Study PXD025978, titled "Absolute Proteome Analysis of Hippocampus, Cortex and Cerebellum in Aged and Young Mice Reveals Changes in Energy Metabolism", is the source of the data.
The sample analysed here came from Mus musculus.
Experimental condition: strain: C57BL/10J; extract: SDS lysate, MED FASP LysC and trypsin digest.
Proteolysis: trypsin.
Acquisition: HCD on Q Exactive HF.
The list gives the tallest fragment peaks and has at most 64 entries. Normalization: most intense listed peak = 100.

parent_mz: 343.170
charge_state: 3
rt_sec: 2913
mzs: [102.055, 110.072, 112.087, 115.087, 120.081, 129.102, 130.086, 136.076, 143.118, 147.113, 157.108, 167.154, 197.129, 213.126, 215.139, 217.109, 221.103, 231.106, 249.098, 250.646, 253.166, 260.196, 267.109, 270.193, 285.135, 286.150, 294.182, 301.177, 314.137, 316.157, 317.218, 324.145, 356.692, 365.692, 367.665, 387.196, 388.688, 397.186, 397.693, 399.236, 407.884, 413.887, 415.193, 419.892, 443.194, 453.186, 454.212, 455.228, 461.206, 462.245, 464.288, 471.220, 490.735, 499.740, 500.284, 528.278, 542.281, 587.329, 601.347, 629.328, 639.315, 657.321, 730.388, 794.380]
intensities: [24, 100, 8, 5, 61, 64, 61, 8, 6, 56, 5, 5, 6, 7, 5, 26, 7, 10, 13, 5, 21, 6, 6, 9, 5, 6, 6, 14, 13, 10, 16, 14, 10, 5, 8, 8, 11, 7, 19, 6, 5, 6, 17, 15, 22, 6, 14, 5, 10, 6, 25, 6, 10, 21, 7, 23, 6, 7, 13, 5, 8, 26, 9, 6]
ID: HWHLGCFK
Probability: 99%
Alternative assignments: none
PTMs: none; Molecular formula: C49H66N14O9S; Cleavages seen: 6 of 7; Species: Mus musculus; Residues the ladder does not order: H1-W2
Fragment assignments:
* 110.072 = Imm-H
* 120.081 = Imm-F
* 129.102 = y1-H2O
* 130.086 = y1-NH3
* 147.113 = y1
* 231.106 = b3^2+
* 294.182 = y2
* 316.157 = b5^2+
* 324.145 = b2
* 367.665 = b6^2+
* 397.186 = y3
* 443.194 = b3-H2O
* 454.212 = y4
* 461.206 = b3
Probably co-isolated: IREEIEHFGIK, charge 4, m/z 343.44; its peaks: y2 260.196, b2 270.193, y3 317.218, b3 399.236, y4 464.288, b4 528.278, y5 601.347, y6 730.388